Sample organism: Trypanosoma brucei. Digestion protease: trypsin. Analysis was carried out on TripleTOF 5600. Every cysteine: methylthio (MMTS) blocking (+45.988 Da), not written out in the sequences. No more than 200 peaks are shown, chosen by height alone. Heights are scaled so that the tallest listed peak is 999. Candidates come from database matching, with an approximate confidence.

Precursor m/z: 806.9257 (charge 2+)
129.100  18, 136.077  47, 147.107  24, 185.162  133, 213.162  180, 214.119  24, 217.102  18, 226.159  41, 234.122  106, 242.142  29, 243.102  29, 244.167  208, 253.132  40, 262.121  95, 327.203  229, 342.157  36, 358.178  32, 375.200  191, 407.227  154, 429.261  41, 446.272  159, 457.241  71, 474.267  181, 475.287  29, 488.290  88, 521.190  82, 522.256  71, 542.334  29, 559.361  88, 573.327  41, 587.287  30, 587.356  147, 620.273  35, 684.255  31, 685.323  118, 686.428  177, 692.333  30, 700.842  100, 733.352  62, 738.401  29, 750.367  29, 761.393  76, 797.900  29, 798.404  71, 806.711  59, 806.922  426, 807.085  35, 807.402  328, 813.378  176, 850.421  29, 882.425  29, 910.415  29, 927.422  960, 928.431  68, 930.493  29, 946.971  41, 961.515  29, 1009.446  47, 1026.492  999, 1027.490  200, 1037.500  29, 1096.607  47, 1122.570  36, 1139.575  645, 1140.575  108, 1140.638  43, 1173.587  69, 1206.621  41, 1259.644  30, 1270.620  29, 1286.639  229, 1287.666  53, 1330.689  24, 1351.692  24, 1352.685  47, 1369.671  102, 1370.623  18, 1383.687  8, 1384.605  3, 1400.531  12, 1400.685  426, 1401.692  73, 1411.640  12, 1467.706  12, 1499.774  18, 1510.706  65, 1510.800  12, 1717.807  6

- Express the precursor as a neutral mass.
  Mass (neutral) 1611.837 Da, computed as (m/z − 1.00728) × 2.

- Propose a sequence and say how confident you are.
  1. LVNFLVNQYDYPK 99%

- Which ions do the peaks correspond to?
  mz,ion
129.100,y1-H2O
136.077,immonium Y
185.162,a2
213.162,b2
214.119,internal VN
226.159,y2-H2O
234.122,internal NF-CO
244.167,y2
262.121,internal NF
327.203,b3
375.200,internal NFL
407.227,y3
446.272,a4
457.241,b4-NH3
474.267,b4
522.256,y4
559.361,a5
587.356,b5
685.323,y5
686.428,b6
692.333,y11-NH3++
700.842,y11++
750.367,y12++
797.900,p-H2O++
798.404,p-NH3++
806.922,p++
813.378,y6
910.415,y7-NH3
927.422,y7
928.431,y7 M+1
1009.446,y8-NH3
1026.492,y8
1027.490,y8 M+1
1122.570,y9-NH3
1139.575,y9
1140.575,y9 M+1
1206.621,b10
1286.639,y10
1351.692,b11-H2O
1352.685,b11-NH3
1369.671,b11
1383.687,y11-NH3
1400.685,y11
1401.692,y11 M+1
1499.774,y12

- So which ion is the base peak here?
  The peak at m/z 1026.492 is y8: the last 8 residues (VNQYDYPK), charge 1+.

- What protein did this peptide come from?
  BAG domain-containing protein (Tb07.43M14.580, Q57UZ9), residues 33 to 45.

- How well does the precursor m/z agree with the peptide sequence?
  Compared with the calculated m/z (806.9221), the error amounts to +4.4 ppm.